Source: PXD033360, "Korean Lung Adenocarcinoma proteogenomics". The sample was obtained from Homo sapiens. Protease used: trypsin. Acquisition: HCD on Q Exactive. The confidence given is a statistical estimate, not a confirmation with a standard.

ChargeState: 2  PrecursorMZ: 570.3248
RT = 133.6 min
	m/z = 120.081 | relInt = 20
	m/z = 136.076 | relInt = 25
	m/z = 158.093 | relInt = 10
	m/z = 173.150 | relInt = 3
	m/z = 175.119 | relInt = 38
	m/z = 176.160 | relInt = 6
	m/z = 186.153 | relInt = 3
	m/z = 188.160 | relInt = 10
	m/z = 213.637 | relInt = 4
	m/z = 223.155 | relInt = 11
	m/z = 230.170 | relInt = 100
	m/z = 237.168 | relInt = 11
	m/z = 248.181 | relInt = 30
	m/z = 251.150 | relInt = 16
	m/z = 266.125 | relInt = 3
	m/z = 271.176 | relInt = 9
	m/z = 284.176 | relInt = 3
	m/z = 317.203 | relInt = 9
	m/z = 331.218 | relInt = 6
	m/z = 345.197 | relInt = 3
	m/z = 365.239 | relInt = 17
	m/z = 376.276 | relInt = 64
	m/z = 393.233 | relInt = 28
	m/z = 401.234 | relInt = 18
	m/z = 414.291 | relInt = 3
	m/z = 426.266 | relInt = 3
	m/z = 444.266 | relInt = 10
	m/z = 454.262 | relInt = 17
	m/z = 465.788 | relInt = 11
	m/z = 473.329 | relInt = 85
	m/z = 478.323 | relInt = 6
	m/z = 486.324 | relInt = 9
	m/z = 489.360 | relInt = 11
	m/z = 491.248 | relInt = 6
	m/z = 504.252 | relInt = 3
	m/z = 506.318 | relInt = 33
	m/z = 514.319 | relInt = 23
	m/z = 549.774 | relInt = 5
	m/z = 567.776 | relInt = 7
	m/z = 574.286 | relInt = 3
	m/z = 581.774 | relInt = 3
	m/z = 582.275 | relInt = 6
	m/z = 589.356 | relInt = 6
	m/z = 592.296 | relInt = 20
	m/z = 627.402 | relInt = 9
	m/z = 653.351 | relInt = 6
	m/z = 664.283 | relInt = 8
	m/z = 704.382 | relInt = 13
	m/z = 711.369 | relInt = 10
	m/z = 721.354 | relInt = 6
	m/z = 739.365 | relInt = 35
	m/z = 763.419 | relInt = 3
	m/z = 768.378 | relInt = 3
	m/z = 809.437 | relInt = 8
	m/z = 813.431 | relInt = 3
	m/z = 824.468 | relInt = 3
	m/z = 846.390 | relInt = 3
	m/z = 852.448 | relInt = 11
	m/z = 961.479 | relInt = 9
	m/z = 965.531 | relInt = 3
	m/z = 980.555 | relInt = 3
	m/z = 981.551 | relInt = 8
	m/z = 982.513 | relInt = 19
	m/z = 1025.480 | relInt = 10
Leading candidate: [+229.1629]-TC[+57.0215]TFILR (prob. 99%)
Modifications: a TMT 6/10/11-plex tag on the N-terminus and carbamidomethylation on C2 | Formula: C48[13C]4H87N12[15N]O13S | Precursor error: -1.8 ppm | Bond coverage: 6 of 6 | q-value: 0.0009 | Organism: Homo sapiens | Residues whose order the peaks leave open: none
Peak identities: immonium F (120.081); y1-NH3 (158.093); y1 (175.119); tag ion (230.170); y2-NH3 (271.176); b1 (331.218); b2 (491.248); b3-H2O (574.286); b3 (592.296); a4 (711.369); b4-H2O (721.354); b4 (739.365); y6 (809.437); b5 (852.448); b6 (965.531)